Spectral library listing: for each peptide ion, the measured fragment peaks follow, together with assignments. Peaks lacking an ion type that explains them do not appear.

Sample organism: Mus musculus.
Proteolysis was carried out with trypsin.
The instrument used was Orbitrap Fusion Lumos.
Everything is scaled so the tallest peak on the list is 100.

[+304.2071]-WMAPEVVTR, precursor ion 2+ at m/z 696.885
1018.532 : 16 b6; 919.464 : 58 b5; 902.473 : 59 y8; 771.434 : 32 y7; 754.409 : 13 y7-NH3; 700.397 : 41 y6;
693.370 : 80 b3; 683.370 : 21 y6-NH3; 665.372 : 12 a3; 622.333 : 58 b2; 491.292 : 47 b1; 474.302 : 64 y4;
463.297 : 29 a1; 425.239 : 22 int PEVV; 375.235 : 13 y3; 358.208 : 14 y3-NH3; 326.170 : 49 int PEV; 305.214 : 58 whole tag;
298.139 : 13 int APE; 276.166 : 11 y2; 259.139 : 31 y2-NH3; 175.118 : 100 y1; 159.091 : 13 W immonium; 158.092 : 18 y1-NH3
Estimated probability: 99%

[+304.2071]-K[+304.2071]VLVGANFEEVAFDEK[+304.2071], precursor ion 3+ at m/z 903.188
1695.989 : 74 b10; 1566.947 : 61 b9; 1437.903 : 43 b8; 1409.908 : 31 a8; 1290.836 : 95 b7; 1270.643 : 4 y8;
1262.842 : 10 a7; 1176.794 : 53 b6; 1148.800 : 17 a6; 1141.606 : 7 y7; 1105.756 : 54 b5; 1048.735 : 68 b4;
1012.560 : 16 y6; 949.667 : 69 b3; 921.672 : 18 a3; 913.493 : 55 y5; 842.456 : 44 y4; 839.987 : 8 b10-NH3++;
836.583 : 71 b2; 808.589 : 9 a2; 775.466 : 6 b9-NH3++; 737.515 : 61 b1; 709.521 : 10 a1; 695.388 : 42 y3;
580.390 : 5 b6-NH3++; 580.361 : 58 y2; 562.351 : 13 y2-H2O; 451.319 : 100 y1; 391.161 : 8 int NFE; 305.214 : 57 whole tag;
277.117 : 9 int FE; 263.102 : 8 int FD; 262.118 : 7 int NF; 259.092 : 6 int EE; 243.108 : 8 int GAN; 235.107 : 6 int FD-CO;
234.123 : 6 int NF-CO; 229.118 : 6 int EV; 228.133 : 7 int VGA; 219.112 : 5 int AF; 201.123 : 6 int EV-CO; 191.117 : 5 int AF-CO;
120.080 : 36 F immonium
Estimated probability: 99%

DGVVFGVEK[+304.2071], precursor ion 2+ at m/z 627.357
982.588 : 3 y6; 883.519 : 26 y5; 865.506 : 3 y5-H2O; 736.451 : 54 y4; 718.439 : 4 y4-H2O; 679.430 : 14 y3;
580.362 : 77 y2; 562.351 : 20 y2-H2O; 451.319 : 89 y1; 371.192 : 9 b4; 305.214 : 45 whole tag; 304.165 : 14 int VFG;
272.124 : 100 b3; 247.144 : 12 int VF; 244.129 : 33 a3; 229.118 : 4 int VE; 219.149 : 18 int VF-CO; 205.097 : 12 int FG;
201.123 : 6 int VE-CO; 199.144 : 3 int VV; 177.102 : 4 int FG-CO; 173.055 : 17 b2; 157.097 : 7 int GV; 120.080 : 45 F immonium
Estimated probability: 99%

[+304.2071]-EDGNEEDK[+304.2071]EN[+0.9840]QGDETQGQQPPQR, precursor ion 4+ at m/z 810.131
2198.979 : 5 b14; 2069.939 : 10 b13; 1897.887 : 11 b11; 1869.895 : 4 a11; 1769.828 : 22 b10; 1751.810 : 4 b10-H2O;
1636.782 : 4 b9-H2O; 1525.753 : 14 b8; 1340.612 : 7 y12; 1283.594 : 2 y11; 1168.567 : 6 y10; 1093.456 : 6 b7;
1039.523 : 13 y9; 1026.466 : 2 b13-H2O++; 978.424 : 2 b6; 938.475 : 24 y8; 921.450 : 10 y8-NH3; 849.389 : 8 b5;
827.905 : 8 b9++; 793.395 : 8 y7-NH3; 792.408 : 2 int DK[+304.2071]EN[+0.9840]; 754.867 : 2 b8-NH3++; 753.399 : 9 y6; 736.374 : 5 y6-NH3;
720.346 : 11 b4; 703.319 : 2 b4-NH3; 677.378 : 5 int EDK[+304.2071]; 625.340 : 20 y5; 608.314 : 5 y5-NH3; 606.305 : 9 b3;
562.351 : 3 int K[+304.2071]E; 549.283 : 21 b2; 548.336 : 4 int DK[+304.2071]; 531.272 : 2 b2-H2O; 497.282 : 100 y4; 480.256 : 34 y4-NH3;
479.272 : 2 y4-H2O; 434.256 : 11 b1; 406.260 : 2 a1; 400.229 : 26 y3; 383.203 : 12 y3-NH3; 323.171 : 5 int QPP;
314.145 : 6 int QGQ; 305.214 : 15 whole tag; 303.177 : 3 y2; 301.113 : 2 int GNE; 249.144 : 10 y4++; 245.076 : 4 int ED;
244.092 : 3 int NE; 230.113 : 4 int TQ; 227.065 : 3 int ED-H2O; 226.118 : 7 int QP; 226.082 : 4 int NE-H2O; 217.081 : 2 int ED-CO;
212.102 : 2 int TQ-H2O; 198.123 : 2 int QP-CO; 186.087 : 7 int QG; 175.118 : 16 y1
Estimated probability: 85%
Alternative assignments: [+304.2071]-EDGN[+0.9840]EEDK[+304.2071]ENQGDETQGQQPPQR, probability 10%

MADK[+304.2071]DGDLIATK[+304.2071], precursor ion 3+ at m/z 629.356
1150.571 : 5 b8; 1122.577 : 4 a8; 1037.487 : 37 b7; 1019.468 : 2 b7-H2O; 865.438 : 12 b5; 849.571 : 5 y5;
750.413 : 5 b4; 736.488 : 25 y4; 734.399 : 15 int ADK[+304.2071]D; 720.383 : 39 int DK[+304.2071]DG; 718.478 : 4 y4-H2O; 663.362 : 20 int DK[+304.2071]D;
623.404 : 100 y3; 619.373 : 20 int ADK[+304.2071]; 605.393 : 17 y3-H2O; 605.357 : 4 int K[+304.2071]DG; 552.367 : 63 y2; 534.357 : 3 y2-H2O;
451.319 : 63 y1; 318.111 : 9 b3; 305.214 : 78 whole tag; 288.082 : 20 int DGD; 203.084 : 14 b2; 175.090 : 22 a2
Estimated probability: 99%